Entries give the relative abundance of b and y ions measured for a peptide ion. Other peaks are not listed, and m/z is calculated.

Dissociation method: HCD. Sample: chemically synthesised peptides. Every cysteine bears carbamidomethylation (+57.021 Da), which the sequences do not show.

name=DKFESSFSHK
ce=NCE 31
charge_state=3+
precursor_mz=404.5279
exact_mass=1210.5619
m/z                   relative abundance    assignment
=================================================================
147.113               100                   y1
186.106               14                    y3(2+)
244.129               53                    b2
259.640               19                    y4(2+)
284.172               55                    y2
303.156               23                    y5(2+)
346.672               30                    y6(2+)
371.204               91                    y3
391.198               30                    b3
411.193               17                    y7(2+)
484.727               11                    y8(2+)
518.272               95                    y4
520.240               33                    b4
605.304               43                    y5
607.272               25                    b5
692.336               46                    y6
694.304               10                    b6
821.379               20                    y7
841.373               2                     b7
928.405               1                     b8

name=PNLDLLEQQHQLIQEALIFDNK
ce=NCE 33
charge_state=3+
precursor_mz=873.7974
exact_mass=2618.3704
m/z                   relative abundance    assignment
=================================================================
147.113               22                    y1
212.103               100                   b2
261.156               48                    y2
325.187               18                    b3
376.183               24                    y3
440.214               37                    b4
523.251               36                    y4
553.298               14                    b5
594.804               5                     b10(2+)
636.335               18                    y5
658.833               8                     b11(2+)
666.382               8                     b6
715.375               5                     b12(2+)
749.419               12                    y6
784.925               6                     y13(2+)
795.425               17                    b7
820.456               12                    y7
923.483               17                    b8
935.987               5                     b16(2+)
949.499               9                     y8
977.505               4                     y16(2+)
1034.047              6                     y17(2+)
1051.542              6                     b9
1077.557              19                    y9
1090.589              9                     y18(2+)
1190.642              17                    y10
1204.645              10                    y20(2+)
1261.666              6                     y21(2+)
1303.726              11                    y11
1316.659              6                     b11
1431.784              13                    y12

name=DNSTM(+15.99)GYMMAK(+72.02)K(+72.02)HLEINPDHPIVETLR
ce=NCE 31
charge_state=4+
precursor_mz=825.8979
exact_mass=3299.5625
m/z                   relative abundance    assignment
=================================================================
175.119               24                    y1
230.077               40                    b2
288.203               1                     y2
317.109               11                    b3
322.191               1                     y8(3+)
389.251               6                     y3
414.253               28                    y7(2+)
418.157               3                     b4
482.782               24                    y8(2+)
518.293               5                     y4
540.296               2                     y9(2+)
588.822               18                    y10(2+)
594.988               2                     y15(3+)
617.362               8                     y5
622.214               1                     b6
645.844               3                     y11(2+)
661.693               5                     y16(3+)
702.386               5                     y12(2+)
728.399               13                    y17(3+)
730.446               14                    y6
752.078               4                     y18(3+)
766.907               6                     y13(2+)
785.277               2                     b7
795.758               11                    y19(3+)
823.449               9                     y14(2+)
827.499               100                   y7
839.438               28                    y20(3+)
884.889               1                     b14(2+)
891.979               12                    y15(2+)
893.793               8                     y21(3+)
912.800               33                    y22(3+)
949.410               1                     b15(2+)
961.812               3                     y23(3+)
964.557               19                    y8
992.037               15                    y16(2+)
995.494               4                     y24(3+)
1024.505              4                     y25(3+)
1079.584              4                     y9
1092.095              6                     y17(2+)
1127.613              11                    y18(2+)
1176.637              12                    y10
1193.133              4                     y19(2+)
1258.654              7                     y20(2+)
1290.680              4                     y11
1340.185              1                     y21(2+)
1368.696              2                     y22(2+)
1403.764              2                     y12
1492.738              1                     y24(2+)
1532.807              1                     y13

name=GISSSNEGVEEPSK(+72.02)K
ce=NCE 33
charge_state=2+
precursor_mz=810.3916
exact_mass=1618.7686
m/z                   relative abundance    assignment
=================================================================
147.113               10                    y1
171.113               19                    b2
258.145               10                    b3
347.229               14                    y2
434.261               8                     y3
531.314               100                   y4
660.356               15                    y5
675.294               3                     b7
789.399               35                    y6
888.467               12                    y7
945.489               50                    y8
1074.531              18                    y9
1188.574              15                    y10
1275.606              11                    y11
1362.638              7                     y12
1449.670              12                    y13

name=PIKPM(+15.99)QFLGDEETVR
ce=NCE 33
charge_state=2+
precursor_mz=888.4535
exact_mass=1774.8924
m/z                   relative abundance    assignment
=================================================================
175.119               34                    y1
211.144               69                    b2
274.187               10                    y2
339.239               29                    b3
375.235               18                    y3
436.292               4                     b4
504.278               15                    y4
633.320               68                    y5
719.338               61                    y12(2+)
748.347               14                    y6
783.385               63                    y13(2+)
805.369               71                    y7
839.927               5                     y14(2+)
918.453               53                    y8
1065.521              59                    y9
1193.580              39                    y10
1340.615              11                    y11
1437.668              100                   y12
1565.763              5                     y13

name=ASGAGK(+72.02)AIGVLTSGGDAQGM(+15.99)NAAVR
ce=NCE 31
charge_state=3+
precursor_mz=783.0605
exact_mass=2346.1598
m/z                   relative abundance    assignment
=================================================================
159.076               19                    b2
175.119               63                    y1
216.098               17                    b3
274.187               22                    y2
287.135               15                    b4
308.158               1                     b7(2+)
339.174               3                     y6(2+)
345.224               34                    y3
367.684               7                     y7(2+)
393.211               4                     b9(2+)
416.262               19                    y4
442.745               2                     b10(2+)
467.232               9                     y9(2+)
499.287               10                    b11(2+)
524.746               1                     y10(2+)
530.305               37                    y5
544.273               25                    b6
549.811               3                     b12(2+)
553.256               2                     y11(2+)
581.767               6                     y12(2+)
593.327               1                     b13(2+)
615.310               19                    b7
625.283               1                     y13(2+)
675.807               3                     y14(2+)
677.340               33                    y6
728.394               36                    b8
732.349               5                     y15(2+)
734.361               100                   y7
785.415               14                    b9
807.410               1                     b18(2+)
862.420               42                    y8
866.936               8                     y18(2+)
884.484               64                    b10
933.457               15                    y9
997.568               15                    b11
1002.513              3                     y20(2+)
1037.497              1                     b23(2+)
1048.484              6                     y10
1098.615              3                     b12
1105.505              3                     y11
1162.527              24                    y12
1249.559              17                    y13
1299.690              2                     b15
1350.607              10                    y14
1414.717              1                     b16
1463.691              7                     y15
1485.754              1                     b17